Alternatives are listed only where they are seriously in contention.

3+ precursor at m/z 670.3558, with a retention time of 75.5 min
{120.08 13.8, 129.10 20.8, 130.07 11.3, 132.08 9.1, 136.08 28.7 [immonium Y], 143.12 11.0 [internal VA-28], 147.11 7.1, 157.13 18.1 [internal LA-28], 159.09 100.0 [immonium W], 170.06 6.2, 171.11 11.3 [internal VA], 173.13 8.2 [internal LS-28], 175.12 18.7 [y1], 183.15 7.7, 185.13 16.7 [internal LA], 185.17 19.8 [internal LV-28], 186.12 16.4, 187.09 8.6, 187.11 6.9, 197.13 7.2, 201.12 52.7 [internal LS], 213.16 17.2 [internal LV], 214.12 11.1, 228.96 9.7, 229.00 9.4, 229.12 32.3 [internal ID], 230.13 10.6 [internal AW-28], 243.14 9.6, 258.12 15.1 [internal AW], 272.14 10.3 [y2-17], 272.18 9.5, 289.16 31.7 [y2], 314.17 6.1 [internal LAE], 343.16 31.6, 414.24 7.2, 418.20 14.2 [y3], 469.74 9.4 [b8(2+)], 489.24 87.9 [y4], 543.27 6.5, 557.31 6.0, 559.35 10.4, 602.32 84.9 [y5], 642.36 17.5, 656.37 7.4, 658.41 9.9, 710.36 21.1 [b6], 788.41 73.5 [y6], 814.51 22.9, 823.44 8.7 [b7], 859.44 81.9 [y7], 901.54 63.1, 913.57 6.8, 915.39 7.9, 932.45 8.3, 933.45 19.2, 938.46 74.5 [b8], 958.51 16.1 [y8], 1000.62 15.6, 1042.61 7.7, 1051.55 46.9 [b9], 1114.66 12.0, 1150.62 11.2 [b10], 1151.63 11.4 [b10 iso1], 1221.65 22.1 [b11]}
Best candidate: KLSMSYIDLVAWLAENR [99%]
Molecular formula: C91H145N23O26S | Monoisotopic mass: 2008.0452 Da | Matched intensity: 70% | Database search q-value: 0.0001 | Observed mass: 2008.046 Da | Residues whose order the peaks leave open: K1-Y6

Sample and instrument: Recorded for this sample: organism: Metallosphaera javensis; material: whole cells; treatment: none (host monoculture). Protein digestion was performed with trypsin. Instrument and fragmentation method: Orbitrap Exploris 480, HCD.